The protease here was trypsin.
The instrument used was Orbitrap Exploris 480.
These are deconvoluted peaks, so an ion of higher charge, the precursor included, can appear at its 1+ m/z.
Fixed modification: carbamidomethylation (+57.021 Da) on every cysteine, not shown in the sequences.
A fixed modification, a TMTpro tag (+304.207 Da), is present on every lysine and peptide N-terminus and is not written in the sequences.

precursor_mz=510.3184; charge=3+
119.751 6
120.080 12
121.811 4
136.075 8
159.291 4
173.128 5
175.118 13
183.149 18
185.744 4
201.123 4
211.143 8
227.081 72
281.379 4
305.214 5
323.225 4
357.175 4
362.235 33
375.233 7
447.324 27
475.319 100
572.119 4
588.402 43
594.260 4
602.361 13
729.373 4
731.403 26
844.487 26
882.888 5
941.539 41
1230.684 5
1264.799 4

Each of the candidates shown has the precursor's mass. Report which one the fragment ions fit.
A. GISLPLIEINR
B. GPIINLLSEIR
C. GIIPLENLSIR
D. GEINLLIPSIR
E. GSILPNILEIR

Candidate C. Tally of matched b and y ions: 3 for A, 3 for B, 9 for C, 3 for D and 2 for E.

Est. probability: 0.99
Peak assignments: [(175.118, "y1"), (375.233, "y3"), (602.361, "y5"), (731.403, "y6"), (844.487, "y7"), (941.539, "y8"), (362.235, "b1"), (475.319, "b2"), (588.402, "b3"), (447.324, "a2"), (173.128, "internal LS-CO"), (183.149, "internal IP-CO"), (201.123, "internal LS"), (211.143, "internal IP"), (357.175, "internal LEN"), (305.214, "whole tag")]